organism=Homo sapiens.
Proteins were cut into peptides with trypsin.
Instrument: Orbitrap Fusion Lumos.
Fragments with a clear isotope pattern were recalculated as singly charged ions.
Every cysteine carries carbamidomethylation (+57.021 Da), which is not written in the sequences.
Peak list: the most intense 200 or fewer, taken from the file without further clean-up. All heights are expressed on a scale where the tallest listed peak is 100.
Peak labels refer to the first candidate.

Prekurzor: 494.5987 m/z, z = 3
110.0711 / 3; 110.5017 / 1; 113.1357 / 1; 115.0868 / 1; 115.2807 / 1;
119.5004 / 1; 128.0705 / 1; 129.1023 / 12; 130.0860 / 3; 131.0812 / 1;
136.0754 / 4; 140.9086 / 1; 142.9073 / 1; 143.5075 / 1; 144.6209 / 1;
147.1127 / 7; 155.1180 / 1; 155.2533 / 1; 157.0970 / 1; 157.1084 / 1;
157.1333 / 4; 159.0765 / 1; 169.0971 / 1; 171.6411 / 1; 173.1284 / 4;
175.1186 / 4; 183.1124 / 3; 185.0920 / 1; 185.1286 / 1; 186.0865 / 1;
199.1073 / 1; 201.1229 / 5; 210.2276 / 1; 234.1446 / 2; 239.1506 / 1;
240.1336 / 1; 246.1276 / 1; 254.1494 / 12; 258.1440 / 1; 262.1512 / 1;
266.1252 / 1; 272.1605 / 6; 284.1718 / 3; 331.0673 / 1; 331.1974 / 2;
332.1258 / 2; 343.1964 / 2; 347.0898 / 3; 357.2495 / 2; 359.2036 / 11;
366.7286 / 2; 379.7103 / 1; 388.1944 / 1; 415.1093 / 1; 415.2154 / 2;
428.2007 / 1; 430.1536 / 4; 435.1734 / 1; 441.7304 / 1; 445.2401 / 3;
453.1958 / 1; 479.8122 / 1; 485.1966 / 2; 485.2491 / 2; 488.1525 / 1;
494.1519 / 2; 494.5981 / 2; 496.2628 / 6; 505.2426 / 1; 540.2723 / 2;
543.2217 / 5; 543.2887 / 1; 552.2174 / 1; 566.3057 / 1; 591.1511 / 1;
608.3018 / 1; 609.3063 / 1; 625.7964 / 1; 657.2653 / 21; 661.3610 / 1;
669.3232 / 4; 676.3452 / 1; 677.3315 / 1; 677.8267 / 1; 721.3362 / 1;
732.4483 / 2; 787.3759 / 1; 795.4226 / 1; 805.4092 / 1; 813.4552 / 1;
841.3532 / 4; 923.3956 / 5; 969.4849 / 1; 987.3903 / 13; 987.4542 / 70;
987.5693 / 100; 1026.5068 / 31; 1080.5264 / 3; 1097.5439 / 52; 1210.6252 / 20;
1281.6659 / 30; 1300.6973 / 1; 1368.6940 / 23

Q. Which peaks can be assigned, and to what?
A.
175.1186	y1 +R
262.1512	y2 +S
359.2036	y3 +P
496.2628	y4 +H
795.4226	y7 +GNK
441.7304	y8++ +S
969.4849	y9 +S
485.2491	y9++
1026.5068	y10 +G
1097.5439	y11 +A
1210.6252	y12 +I
1281.6659	y13 +A
1368.6940	y14 +S
201.1229	b2 +LS
272.1605	b3 +A
157.1084	y1-H2O
505.2426	y10-NH3++
1080.5264	y11-NH3
540.2723	y11-H2O++
676.3452	y14-NH3++
183.1124	b2-H2O
254.1494	b3-H2O
173.1284	a2
494.5981	prec+++
131.0812	internal-SA-CO
157.0970	internal-PS-CO
157.1333	internal-AI-CO
159.0765	internal-SA
185.0920	internal-PS
185.1286	internal-AI
343.1964	internal-SAIA
110.0711	immonium H

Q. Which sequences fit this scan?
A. LSAIAGSSGNKHPSR
Match confidence: very strong, 99%
Lower-ranked matches: none

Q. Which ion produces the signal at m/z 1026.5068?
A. The peak at m/z 1026.5068 is assigned to y10, which represents the last 10 residues (GSSGNKHPSR), charge 1+.

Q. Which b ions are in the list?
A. b2 and b3.

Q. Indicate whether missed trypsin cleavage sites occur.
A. 1, after K11.